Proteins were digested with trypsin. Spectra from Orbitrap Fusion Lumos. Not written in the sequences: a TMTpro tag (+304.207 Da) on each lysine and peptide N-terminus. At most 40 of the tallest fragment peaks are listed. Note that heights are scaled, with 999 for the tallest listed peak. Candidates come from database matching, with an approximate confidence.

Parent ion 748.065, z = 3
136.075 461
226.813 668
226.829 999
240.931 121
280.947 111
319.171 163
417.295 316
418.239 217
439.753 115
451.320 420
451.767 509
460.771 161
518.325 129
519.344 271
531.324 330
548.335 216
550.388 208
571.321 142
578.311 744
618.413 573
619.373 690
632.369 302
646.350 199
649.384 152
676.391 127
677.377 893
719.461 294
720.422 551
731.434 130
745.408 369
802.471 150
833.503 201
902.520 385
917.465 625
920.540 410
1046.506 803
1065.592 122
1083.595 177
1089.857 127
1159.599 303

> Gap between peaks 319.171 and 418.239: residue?
The distance between the peaks is 99.068, which fits the residue mass of valine (V), 99.068.

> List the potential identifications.
  TLVTNSYIEGDVDIVSGR: 0.99

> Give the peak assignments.
319.171: y3, 418.239: y4, 531.324: y5, 646.350: y6, 917.465: y9, 1046.506: y10, 1159.599: y11, 519.344: b2, 618.413: b3, 719.461: b4, 833.503: b5, 920.540: b6, 1083.595: b7, 902.520: b6-H2O, 1065.592: b7-H2O, 136.075: immonium Y

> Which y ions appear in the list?
y3, y4, y5, y6, y9, y10 and y11.

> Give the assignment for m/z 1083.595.
m/z 1083.595, ion b7, the first 7 residues (TLVTNSY), charge 1+.